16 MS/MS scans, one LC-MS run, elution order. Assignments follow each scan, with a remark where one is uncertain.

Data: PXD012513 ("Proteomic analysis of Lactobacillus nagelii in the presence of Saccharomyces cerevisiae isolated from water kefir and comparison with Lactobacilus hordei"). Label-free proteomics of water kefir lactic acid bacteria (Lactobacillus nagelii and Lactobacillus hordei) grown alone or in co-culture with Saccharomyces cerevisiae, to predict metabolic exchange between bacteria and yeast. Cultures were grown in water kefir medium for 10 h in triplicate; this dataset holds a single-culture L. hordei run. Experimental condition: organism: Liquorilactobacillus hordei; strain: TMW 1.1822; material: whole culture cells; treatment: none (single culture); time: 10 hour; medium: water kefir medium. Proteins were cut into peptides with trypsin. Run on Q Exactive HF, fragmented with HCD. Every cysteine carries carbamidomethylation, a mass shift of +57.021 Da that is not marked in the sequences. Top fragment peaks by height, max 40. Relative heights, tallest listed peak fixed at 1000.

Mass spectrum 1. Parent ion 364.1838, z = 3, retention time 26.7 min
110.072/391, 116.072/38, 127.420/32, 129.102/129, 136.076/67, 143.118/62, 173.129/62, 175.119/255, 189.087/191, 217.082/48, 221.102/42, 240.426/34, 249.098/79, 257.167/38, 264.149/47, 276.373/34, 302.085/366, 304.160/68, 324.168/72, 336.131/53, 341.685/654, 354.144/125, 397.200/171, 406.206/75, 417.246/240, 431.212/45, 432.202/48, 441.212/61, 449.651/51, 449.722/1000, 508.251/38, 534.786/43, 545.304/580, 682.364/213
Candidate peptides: unknown

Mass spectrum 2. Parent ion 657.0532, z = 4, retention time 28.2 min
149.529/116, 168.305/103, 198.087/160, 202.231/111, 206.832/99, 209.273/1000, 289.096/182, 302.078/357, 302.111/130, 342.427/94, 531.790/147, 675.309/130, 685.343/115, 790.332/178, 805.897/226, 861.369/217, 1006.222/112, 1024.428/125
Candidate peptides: no peptide assigned

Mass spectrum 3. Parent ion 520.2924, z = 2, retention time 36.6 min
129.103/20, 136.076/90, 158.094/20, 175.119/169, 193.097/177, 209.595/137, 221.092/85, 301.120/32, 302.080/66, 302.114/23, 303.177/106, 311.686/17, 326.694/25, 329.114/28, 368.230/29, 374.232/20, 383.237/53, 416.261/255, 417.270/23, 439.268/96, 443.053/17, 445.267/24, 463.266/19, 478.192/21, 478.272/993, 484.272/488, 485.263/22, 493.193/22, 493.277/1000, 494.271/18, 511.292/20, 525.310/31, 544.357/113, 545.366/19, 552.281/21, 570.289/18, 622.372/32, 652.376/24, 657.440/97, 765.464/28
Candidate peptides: unassigned

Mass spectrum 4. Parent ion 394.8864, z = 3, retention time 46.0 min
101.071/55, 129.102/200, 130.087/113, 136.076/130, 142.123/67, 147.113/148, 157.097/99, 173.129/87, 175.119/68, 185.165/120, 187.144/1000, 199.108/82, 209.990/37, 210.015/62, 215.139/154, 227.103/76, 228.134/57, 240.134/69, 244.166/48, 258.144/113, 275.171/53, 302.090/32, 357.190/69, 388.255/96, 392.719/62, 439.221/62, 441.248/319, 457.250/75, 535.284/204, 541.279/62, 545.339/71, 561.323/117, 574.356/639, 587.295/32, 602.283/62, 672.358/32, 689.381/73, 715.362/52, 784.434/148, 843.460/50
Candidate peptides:
  LTSPPEKWPK	85%
  another sequence or form	15%
Protein: UvrABC system protein A (BSQ49_05845, A0A3S6QPB0); Protein positions: 212-221
Peak identities: y1 (147.113), y2 (244.166), y6 (784.434), y6^2 (392.719), y7^2 (441.248), y9^2 (535.284), b2 (215.139), y1-H2O (129.102), y1-NH3 (130.087), a2 (187.144), internal PE-CO (199.108), internal PE (227.103), internal EK-H2O (240.134), internal EK (258.144), internal PEKW (541.279)

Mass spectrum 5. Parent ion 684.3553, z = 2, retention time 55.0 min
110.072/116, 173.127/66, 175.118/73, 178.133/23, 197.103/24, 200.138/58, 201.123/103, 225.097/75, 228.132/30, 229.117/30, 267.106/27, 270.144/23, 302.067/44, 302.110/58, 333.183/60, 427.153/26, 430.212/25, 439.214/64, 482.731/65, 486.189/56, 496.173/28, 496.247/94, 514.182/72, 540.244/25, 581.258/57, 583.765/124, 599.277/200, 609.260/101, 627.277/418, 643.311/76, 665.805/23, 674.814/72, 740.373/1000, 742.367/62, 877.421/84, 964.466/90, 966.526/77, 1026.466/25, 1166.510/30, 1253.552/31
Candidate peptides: unidentified

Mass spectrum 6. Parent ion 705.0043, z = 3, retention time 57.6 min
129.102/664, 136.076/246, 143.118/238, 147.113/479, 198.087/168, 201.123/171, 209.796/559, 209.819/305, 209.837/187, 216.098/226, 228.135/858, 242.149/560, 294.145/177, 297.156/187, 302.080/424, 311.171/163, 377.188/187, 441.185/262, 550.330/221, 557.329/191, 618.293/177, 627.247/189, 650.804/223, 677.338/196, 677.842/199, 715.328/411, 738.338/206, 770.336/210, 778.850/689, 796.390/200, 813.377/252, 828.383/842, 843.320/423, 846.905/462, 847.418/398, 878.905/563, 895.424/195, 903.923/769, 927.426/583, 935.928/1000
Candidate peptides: no reliable match

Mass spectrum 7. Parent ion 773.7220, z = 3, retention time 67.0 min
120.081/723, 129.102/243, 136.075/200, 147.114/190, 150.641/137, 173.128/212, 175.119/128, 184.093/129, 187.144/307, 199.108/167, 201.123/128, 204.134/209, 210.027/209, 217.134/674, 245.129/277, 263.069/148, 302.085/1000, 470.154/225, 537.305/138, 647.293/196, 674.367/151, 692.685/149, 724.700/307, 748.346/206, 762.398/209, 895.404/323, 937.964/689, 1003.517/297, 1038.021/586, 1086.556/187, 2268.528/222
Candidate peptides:
  FPTVTDEKGNQVELSHGLYGK	90%
Protein: Oligopeptidase F (BSQ49_03275, A0A3Q8C8Z4); Protein positions: 187-207
Peak identities: y1 (147.114), y2 (204.134), y5 (537.305), y6 (674.367), y9 (1003.517), y17^2 (937.964), y19^2 (1038.021), y20^2 (1086.556), y20^3 (724.700), b2 (245.129), y1-H2O (129.102), a2 (217.134), internal TV-CO (173.128), internal PT (199.108), internal TV (201.123), immonium F (120.081), immonium Y (136.075)

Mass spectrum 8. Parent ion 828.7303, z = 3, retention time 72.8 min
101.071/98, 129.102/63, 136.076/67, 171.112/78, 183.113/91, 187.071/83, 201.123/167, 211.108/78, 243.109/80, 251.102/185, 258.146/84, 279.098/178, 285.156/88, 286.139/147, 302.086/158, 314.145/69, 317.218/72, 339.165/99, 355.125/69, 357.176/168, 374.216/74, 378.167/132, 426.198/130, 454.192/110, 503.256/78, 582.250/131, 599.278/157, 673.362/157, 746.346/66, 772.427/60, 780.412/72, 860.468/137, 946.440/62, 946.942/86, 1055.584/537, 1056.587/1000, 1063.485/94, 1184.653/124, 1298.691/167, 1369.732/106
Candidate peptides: none found

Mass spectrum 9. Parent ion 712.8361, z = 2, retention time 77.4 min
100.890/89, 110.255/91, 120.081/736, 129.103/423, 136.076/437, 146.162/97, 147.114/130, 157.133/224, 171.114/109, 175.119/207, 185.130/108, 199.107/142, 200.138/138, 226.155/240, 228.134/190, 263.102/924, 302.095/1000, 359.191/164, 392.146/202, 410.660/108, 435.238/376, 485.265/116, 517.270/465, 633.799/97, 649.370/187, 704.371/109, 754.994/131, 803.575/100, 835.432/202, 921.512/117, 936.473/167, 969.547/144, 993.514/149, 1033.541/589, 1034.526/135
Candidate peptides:
  FDEPTGETILM[Oxidation]R	90%
Protein: Aspartyl/glutamyl-tRNA(Asn/Gln) amidotransferase subunit B (gatB, A0A3Q8CX12); Protein positions: 249-260
Peak identities: y1 (175.119), y3 (435.238), y5 (649.370), y7 (835.432), y8 (936.473), y9 (1033.541), y9^2 (517.270), b2 (263.102), b3 (392.146), internal PT-CO (171.114), internal PT (199.107), immonium F (120.081)

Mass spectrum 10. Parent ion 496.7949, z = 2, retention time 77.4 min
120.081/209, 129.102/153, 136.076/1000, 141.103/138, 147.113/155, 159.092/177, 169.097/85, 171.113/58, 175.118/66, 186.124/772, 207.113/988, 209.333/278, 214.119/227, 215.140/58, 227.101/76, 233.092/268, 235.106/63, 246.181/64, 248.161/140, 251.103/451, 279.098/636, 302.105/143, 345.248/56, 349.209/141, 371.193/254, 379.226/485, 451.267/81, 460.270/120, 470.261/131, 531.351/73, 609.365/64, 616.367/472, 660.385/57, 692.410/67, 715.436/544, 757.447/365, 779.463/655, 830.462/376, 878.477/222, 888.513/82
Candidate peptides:
  NVGLIFTTK	75%
  another sequence or form	25%
Peak identities: y1 (147.113), y2 (248.161), y3 (349.209), y5 (609.365), y7 (779.463), b2 (214.119), y1-H2O (129.102), a2 (186.124), immonium F (120.081)

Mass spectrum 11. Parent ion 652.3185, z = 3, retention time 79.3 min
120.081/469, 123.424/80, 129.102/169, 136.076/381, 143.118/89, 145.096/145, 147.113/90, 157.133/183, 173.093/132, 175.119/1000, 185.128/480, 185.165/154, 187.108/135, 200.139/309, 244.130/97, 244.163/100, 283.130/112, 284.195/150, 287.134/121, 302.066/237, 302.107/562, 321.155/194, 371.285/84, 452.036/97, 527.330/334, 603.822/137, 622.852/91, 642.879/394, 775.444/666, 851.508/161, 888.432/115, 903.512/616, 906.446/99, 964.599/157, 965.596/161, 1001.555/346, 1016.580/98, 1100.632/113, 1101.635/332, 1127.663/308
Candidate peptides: not identified

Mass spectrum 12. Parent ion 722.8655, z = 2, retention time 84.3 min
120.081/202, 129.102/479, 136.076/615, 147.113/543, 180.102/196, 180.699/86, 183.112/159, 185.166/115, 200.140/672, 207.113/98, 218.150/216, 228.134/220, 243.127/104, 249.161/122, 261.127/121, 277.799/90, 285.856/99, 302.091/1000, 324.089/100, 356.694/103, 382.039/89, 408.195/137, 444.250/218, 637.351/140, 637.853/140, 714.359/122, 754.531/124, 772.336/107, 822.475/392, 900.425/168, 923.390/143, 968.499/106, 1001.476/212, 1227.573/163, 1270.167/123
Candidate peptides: unknown

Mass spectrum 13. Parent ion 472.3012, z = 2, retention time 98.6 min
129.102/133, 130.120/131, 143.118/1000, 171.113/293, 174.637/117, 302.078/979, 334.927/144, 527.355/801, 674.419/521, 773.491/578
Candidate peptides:
  GIVFPLGLK	90%
Protein: LytTR family transcriptional regulator (BSQ49_05615, A0A3Q8C9D5); Protein positions: 10-18
Peak identities: y5 (527.355), y6 (674.419), y7 (773.491), b2 (171.113), y1-H2O (129.102), a2 (143.118)

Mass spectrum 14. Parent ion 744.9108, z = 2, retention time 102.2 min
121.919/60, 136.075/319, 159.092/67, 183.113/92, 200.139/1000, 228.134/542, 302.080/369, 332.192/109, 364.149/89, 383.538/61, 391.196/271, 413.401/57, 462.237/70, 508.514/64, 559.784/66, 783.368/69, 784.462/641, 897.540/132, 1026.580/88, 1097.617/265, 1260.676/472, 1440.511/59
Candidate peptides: not identified
Several fragments fit a peptide of similar m/z: NIYAELPEIIGGAK, charge 2, m/z 744.41; its peaks: b2 (228.134), y4 (332.192), b3 (391.196), b4 (462.237), y8 (784.462), y9 (897.540), y10 (1026.580), y11 (1097.617), y12 (1260.676)

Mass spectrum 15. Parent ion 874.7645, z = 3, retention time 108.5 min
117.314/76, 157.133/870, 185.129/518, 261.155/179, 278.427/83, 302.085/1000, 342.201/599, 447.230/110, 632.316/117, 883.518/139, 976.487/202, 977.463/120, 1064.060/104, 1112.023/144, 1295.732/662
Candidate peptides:
  ALTNGDVDLNAFQHYAFLNAWNK	90%
Protein: Lipoprotein (BSQ49_03685, A0A3S6QN38); Protein positions: 80-102
Peak identities: y2 (261.155), y3 (447.230), y5 (632.316), y16^2 (976.487), y19^2 (1112.023), b2 (185.129), a2 (157.133)

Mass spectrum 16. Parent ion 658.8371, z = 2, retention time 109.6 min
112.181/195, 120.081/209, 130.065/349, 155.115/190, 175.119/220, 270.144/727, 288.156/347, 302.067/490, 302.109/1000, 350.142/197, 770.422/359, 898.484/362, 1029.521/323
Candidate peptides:
  SSLMQLSTFFR	90%
Protein: histidine kinase (BSQ49_11680, A0A3Q8CL09); Protein positions: 407-417
Peak identities: y1 (175.119), y6 (770.422), y7 (898.484), y8 (1029.521), b3 (288.156), b3-H2O (270.144), immonium F (120.081)